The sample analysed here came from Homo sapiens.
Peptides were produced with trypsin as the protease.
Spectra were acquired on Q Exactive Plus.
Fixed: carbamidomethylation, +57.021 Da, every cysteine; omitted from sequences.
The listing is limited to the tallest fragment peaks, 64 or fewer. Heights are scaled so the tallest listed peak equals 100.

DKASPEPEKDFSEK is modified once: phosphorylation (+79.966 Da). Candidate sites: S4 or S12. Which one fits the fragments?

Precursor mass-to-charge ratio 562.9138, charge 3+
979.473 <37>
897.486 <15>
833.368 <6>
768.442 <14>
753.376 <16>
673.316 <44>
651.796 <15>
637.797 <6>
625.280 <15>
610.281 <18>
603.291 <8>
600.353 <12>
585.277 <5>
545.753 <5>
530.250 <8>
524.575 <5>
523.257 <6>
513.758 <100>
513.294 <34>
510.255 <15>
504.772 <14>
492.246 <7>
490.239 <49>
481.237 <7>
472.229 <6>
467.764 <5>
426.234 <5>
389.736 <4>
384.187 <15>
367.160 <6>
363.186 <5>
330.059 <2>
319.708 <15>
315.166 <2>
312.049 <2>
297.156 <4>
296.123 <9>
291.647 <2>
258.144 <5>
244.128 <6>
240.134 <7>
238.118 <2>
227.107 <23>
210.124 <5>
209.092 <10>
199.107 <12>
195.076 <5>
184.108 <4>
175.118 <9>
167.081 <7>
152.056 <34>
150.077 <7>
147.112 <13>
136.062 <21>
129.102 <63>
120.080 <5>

Agreement with y8++ at 490.239, y6 at 753.376 and y8 at 979.473 is found for S4 but not for S12. The modified site is S4, giving DKAS[+79.9663]PEPEKDFSEK.

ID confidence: 0.99
What each peak is: 147.112 is y1 | 363.186 is y3 | 510.255 is y4 | 625.280 is y5 | 753.376 is y6 | 979.473 is y8 | 490.239 is y8++ | 603.291 is y10++ | 244.128 is b2 | 315.166 is b3 | 129.102 is y1-H2O | 258.144 is y2-H2O | 492.246 is y4-H2O | 545.753 is y9-H2O++ | 637.797 is y11-H3PO4++ | 673.316 is y12-H3PO4++ | 297.156 is b3-H2O | 384.187 is b4-H3PO4 | 481.237 is b5-H3PO4 | 610.281 is b6-H3PO4 | 530.250 is prec-H3PO4+++ | 120.080 is immonium F